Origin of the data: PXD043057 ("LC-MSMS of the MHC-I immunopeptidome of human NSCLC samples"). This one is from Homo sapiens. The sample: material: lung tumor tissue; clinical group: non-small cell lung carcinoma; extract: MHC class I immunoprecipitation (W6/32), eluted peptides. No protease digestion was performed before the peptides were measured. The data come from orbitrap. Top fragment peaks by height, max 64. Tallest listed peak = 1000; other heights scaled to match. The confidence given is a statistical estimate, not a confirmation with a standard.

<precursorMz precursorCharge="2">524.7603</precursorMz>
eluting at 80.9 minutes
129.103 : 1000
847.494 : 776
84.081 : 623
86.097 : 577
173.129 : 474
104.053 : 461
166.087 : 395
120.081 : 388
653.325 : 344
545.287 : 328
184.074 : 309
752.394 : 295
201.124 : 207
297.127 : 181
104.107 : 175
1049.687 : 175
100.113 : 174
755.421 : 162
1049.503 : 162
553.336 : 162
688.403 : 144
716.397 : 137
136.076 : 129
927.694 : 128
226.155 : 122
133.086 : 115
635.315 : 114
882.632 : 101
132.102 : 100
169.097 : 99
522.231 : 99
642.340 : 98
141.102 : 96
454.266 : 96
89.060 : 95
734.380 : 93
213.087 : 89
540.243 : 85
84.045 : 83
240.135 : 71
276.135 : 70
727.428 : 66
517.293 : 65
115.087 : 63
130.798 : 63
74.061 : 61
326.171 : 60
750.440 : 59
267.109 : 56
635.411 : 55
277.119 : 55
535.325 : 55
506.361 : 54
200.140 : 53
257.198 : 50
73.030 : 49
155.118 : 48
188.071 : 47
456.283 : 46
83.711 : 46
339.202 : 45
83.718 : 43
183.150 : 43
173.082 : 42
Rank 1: EHSSVLVMF
Confidence: near certain
Runners-up: none
Formula: C47H73N11O14S; Theoretical neutral mass: 1047.5059 Da; Error: +0.1 ppm
Fragment ions: y1 (166.087), y2 (297.127), b2 (267.109), b5 (540.243), b6 (653.325), b7 (752.394), b5-H2O (522.231), b6-H2O (635.315), b7-H2O (734.380), immonium E-H2O (84.045), immonium L/I (86.097), immonium M (104.053), immonium F (120.081)